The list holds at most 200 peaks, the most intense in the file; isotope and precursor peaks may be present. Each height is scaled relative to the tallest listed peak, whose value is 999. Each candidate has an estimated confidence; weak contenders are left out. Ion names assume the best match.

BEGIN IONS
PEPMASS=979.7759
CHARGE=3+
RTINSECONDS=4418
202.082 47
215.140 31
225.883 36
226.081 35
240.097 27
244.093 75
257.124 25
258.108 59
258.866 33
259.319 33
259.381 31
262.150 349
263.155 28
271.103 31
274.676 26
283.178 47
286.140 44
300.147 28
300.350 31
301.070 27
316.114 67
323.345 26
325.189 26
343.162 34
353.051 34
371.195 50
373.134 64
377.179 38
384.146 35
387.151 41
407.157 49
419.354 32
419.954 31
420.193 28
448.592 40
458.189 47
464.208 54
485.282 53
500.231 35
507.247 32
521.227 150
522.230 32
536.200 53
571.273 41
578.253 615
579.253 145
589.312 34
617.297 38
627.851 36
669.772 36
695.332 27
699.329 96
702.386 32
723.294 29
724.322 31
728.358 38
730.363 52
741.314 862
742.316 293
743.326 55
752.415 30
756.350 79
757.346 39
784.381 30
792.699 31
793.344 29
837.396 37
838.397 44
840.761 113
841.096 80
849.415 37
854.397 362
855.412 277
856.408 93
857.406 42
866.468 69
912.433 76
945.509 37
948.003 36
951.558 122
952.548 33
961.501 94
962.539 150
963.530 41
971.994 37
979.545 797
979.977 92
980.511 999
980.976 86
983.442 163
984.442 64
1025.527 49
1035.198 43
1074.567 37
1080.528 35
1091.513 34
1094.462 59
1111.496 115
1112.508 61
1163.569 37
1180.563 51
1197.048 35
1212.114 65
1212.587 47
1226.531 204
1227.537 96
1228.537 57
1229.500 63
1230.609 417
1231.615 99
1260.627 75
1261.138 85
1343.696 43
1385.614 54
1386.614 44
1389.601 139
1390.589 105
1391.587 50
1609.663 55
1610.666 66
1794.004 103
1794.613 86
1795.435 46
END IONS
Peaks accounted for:
y_2	262.15
y_3	377.18
y_4	464.21
y_5	521.23
y_6	578.25
y_7	741.31
y_8	854.40
y_9	983.44
y_10	1111.50
y_11	1226.53
y_12	1389.60
y_14	1609.66
b_4	371.20
b_5	500.23
b_6	571.27
b_7	699.33
b_8	756.35
b_9	855.41
b_10	912.43
b_11	1025.53
y_7-18	723.29
y_10-17	1094.46
b_9-18	837.40
b_9-17	838.40
a_8	728.36
int GGS	202.08
int QE-18	240.10
int DQ	244.09
int AQG	257.12
int QE	258.11
int GLD	286.14
int DEA	316.11
int DQE	373.13
int YDQ	407.16
int YDQE	536.20
y_2+i	263.16
y_5+i	522.23
y_6+i	579.25
y_7+i	742.32
y_7+2i	743.33
b_9+i	856.41
b_9+2i	857.41
y_9+i	984.44
y_10+i	1112.51
y_11+i	1227.54
y_11+2i	1228.54
y_14+i	1610.67
Sequences that fit:
- AALDEAQGVGLDSTGYYDQEIYGGSDSR: 98%
Modifications: none
Calculated monoisotopic mass: 2936.2948 Da
Precursor mass error: +3.8 ppm
Matched intensity: 49%
Cleavages seen: 20 of 27
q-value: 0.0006
Protein match: Splicing factor 3B subunit 1 (SF3B1, O75533)
Protein positions: 23-50
Measured neutral mass: 2936.306 Da

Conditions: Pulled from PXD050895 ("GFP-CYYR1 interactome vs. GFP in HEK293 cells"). The specimen is from Homo sapiens. Conditions of this sample: strain: HEK293; material: cell lysate; extract: GFP-Trap affinity pull-down. Cleavage enzyme: trypsin. Fragmentation was carried out by HCD, with Q Exactive HF-X as the instrument.